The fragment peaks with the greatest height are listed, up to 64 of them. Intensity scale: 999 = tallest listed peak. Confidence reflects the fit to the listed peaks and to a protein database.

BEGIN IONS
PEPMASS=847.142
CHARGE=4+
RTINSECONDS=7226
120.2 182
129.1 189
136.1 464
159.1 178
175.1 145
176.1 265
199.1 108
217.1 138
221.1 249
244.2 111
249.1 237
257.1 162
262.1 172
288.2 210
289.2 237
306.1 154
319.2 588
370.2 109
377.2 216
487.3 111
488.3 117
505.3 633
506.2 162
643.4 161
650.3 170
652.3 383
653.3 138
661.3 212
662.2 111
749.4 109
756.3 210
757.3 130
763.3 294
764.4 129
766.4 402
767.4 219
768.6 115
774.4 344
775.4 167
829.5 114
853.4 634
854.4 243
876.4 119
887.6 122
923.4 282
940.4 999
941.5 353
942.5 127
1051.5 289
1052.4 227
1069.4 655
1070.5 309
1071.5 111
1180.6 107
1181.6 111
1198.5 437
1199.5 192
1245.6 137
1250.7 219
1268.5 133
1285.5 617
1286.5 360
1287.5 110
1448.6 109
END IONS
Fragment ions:
| m/z | ion |
|---|---|
| 175.1 | y1+ +R |
| 262.1 | y2+ +S |
| 319.2 | y3+ +G |
| 505.3 | y4+ +W |
| 652.3 | y5+ +F |
| 766.4 | y6+ +N |
| 853.4 | y7+ +S |
| 940.4 | y8+ +S |
| 1069.4 | y9+ +E |
| 1198.5 | y10+ +E |
| 1285.5 | y11+ +S |
| 1448.6 | y12+ +Y |
| 249.1 | b2+ +FT |
| 306.1 | b3+ +G |
| 661.3 | b7+ |
| 774.4 | b8+ +I |
| 887.6 | b9+ +L |
| 1245.6 | b13+ |
| 487.3 | y4-H2O+ |
| 488.3 | y4-NH3+ |
| 749.4 | y6-NH3+ |
| 923.4 | y8-NH3+ |
| 1180.6 | y10-H2O+ |
| 1181.6 | y10-NH3+ |
| 1268.5 | y11-NH3+ |
| 288.2 | b3-H2O+ |
| 756.3 | b8-H2O+ |
| 221.1 | a2+ |
| 377.2 | a4+ |
| 643.4 | b7-H2O+ or y11++ |
| 1051.5 | y9-H2O+ or b19++ |
| 136.1 | immonium Y |
| 159.1 | immonium W |
| 506.2 | y4+ isotope |
| 653.3 | y5+ isotope |
| 662.2 | b7+ isotope |
| 757.3 | b8-H2O+ isotope |
| 767.4 | y6+ isotope |
| 775.4 | b8+ isotope |
| 854.4 | y7+ isotope |
| 941.5 | y8+ isotope |
| 1070.5 | y9+ isotope |
| 1199.5 | y10+ isotope |
| 1286.5 | y11+ isotope |
Proposed peptide: FTGVGAQILGADDKYIC(cam)QYSEESSNFWGSR
Reliability: near certain, 99%
Modified residues: carbamidomethylation on C17
Formula: C149H217N39O50S
Cleavages seen: 18 of 29
Organism: Solanum lycopersicum
Order taken from the database: F1-T2, V4-Q7, G10-D13, K14-Q18

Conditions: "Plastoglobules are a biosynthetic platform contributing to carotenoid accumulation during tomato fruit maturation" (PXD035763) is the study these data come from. The sample is from Solanum lycopersicum. The sample: strain: Micro-Tom; material: fruit plastoglobules. Digested with trypsin. Tandem mass spectra were obtained on Orbitrap Exploris 480. MS2 resolution: low (0.5 m/z tolerance).